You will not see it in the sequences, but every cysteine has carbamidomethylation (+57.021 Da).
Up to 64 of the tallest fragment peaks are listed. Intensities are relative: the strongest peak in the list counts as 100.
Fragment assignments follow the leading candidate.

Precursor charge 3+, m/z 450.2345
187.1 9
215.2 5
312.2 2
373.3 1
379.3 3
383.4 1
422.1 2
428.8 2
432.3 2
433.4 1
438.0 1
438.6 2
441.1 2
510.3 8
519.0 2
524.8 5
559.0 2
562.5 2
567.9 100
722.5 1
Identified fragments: [(379.3, "y7^2"), (428.8, "y8^2 +V"), (567.9, "y10^2 +DY"), (215.2, "b2 +DV"), (187.1, "a2")]
Peptide: DVDYVFHAAALK
Probability correct: 0.90
Modified residues: none
Elemental formula: C63H93N15O18
Calculated mass: 1347.6823 Da
Backbone bonds with an ion: 3 of 11
From protein: UDP-glucose 4-epimerase (capE, A0A0H3K6B9)
Taxon: Staphylococcus aureus
Residues the ladder does not order: D1-V2, D3-Y4, F6-K12

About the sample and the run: Species: Staphylococcus aureus subsp. aureus str. Newman. Cleaved with trypsin. Fragment masses are of low resolution, good to about 0.5 m/z.